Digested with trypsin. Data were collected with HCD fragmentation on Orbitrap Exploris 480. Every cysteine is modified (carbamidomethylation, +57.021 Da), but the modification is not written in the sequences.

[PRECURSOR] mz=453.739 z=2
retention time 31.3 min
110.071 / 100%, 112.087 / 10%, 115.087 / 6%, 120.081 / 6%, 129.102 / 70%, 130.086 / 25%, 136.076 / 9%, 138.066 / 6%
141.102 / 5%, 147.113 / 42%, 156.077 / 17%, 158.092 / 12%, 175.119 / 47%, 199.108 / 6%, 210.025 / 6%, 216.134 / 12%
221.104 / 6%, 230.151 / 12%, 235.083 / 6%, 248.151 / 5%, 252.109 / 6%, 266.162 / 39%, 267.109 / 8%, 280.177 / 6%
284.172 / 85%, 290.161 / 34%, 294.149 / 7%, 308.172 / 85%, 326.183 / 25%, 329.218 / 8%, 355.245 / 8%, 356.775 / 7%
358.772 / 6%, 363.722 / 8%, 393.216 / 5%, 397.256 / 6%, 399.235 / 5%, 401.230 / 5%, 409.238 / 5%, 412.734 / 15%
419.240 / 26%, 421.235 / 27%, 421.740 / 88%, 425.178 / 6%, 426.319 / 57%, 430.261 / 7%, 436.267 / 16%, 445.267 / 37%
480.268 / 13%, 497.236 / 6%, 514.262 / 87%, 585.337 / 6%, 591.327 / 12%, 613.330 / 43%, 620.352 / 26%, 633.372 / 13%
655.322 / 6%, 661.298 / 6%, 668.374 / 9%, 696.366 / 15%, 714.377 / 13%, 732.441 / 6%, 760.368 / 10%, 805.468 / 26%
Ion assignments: y1 (147.113); y2 (294.149); y3 (393.216); b3 (399.235); b4 (514.262); b5 (613.330); b6 (760.368); y1-H2O (129.102); y1-NH3 (130.086); y2-CH4SO (230.151); y3-CH4SO (329.218); b4-NH3 (497.236); b6-CH4SO (696.366); a5 (585.337); precursor-CH4SO²⁺ (421.740); immonium R-NH3 (112.087)
Peptide matches:
#1 RLEDVM(ox)K, 0.98
Elemental formula: C37H67N11O13S
Order not shown by the fragments: R1-E3